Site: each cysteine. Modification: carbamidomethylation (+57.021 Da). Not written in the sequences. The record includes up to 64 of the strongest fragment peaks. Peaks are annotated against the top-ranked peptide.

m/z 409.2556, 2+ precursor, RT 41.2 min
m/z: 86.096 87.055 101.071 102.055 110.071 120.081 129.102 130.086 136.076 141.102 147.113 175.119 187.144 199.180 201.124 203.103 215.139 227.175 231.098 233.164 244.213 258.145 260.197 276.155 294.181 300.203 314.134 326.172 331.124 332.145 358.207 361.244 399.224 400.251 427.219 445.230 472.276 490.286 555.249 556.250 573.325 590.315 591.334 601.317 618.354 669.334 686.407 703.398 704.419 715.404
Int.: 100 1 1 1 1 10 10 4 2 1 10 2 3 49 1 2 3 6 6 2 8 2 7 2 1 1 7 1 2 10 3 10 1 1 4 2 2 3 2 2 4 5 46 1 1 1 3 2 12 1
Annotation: {"86.096": "immonium L/I", "199.180": "a(2)", "591.334": "y(5)", "704.419": "y(6)", "332.145": "int TET", "147.113": "y(1)", "129.102": "y(1)-18", "361.244": "y(3)", "260.197": "y(2)", "314.134": "int TET-18", "227.175": "b(2)", "231.098": "int TE", "130.086": "y(1)-17", "573.325": "y(5)-18", "686.407": "y(6)-18", "490.286": "y(4)", "187.144": "int IT-28", "215.139": "int IT", "445.230": "int ITET", "472.276": "y(4)-18", "203.103": "int TE-28", "102.055": "immonium E", "400.251": "precursor-18^2"}
Best candidate: LITETLK (confidence 0.90) or IITETIK (confidence 0.05)
PTMs: none
Elemental formula: C37H68N8O12
Calculated monoisotopic mass: 816.4957 Da
Observed mass: 816.497 Da
Residues whose order the peaks leave open: none

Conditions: Sample species: Entamoeba histolytica HM-1:IMSS. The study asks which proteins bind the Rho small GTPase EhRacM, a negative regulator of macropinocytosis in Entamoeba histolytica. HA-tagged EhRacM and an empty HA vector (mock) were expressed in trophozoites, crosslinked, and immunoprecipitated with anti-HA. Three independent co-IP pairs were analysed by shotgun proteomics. Experimental condition: strain: HM-1:IMSS; material: trophozoites; genotype: empty vector (pEhEx-HA mock); treatment: DSP crosslinking; medium: BIS medium; extract: anti-HA co-immunoprecipitation eluate. The digesting enzyme was trypsin. Source instrument: Orbitrap Fusion Lumos.